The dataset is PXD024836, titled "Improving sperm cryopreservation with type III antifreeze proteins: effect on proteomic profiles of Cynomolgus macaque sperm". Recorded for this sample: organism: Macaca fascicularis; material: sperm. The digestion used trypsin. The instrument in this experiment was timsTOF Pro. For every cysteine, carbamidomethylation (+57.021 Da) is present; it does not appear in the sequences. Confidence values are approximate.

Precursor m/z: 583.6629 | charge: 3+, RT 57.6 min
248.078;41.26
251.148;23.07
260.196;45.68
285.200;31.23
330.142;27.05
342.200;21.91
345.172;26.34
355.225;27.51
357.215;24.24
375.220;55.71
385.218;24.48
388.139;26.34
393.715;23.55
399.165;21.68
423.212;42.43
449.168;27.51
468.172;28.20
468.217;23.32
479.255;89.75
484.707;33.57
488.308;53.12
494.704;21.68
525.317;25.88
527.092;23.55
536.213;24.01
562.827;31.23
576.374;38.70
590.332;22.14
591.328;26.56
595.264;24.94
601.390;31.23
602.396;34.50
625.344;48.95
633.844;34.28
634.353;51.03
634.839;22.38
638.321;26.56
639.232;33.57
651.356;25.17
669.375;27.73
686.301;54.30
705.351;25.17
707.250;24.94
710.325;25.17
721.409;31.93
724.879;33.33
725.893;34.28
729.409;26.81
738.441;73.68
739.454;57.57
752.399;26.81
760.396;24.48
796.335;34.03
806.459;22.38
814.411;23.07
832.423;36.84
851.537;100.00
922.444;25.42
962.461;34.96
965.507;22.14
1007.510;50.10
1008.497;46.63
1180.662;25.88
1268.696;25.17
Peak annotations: y2 +LK at 260.196; y3 +D at 375.220; y4 +L at 488.308; y5 +L at 601.390; y6 +H at 738.441; y7 +I at 851.537; y11++ at 590.332; y12++ +S at 633.844; y13++ +A at 669.375; y3-H2O at 357.215; y12-NH3++ at 625.344; y14-NH3++ at 724.879; y15-NH3++ at 760.396; int(LLD) at 342.200
Leading candidate: VLAQASGN[Deamidated]GVIHLLDLK
Posterior probability: 85%
Alternative assignments: something unlisted, 15%
Chemical formula: C78H133N21O24 | Calculated monoisotopic mass: 1747.9832 Da | Mass error: -9.3 ppm | Bonds covered: 9 of 16 | Neutral mass: 1747.967 Da | Order not shown by the fragments: V1-Q4, G7-V10, L16-K17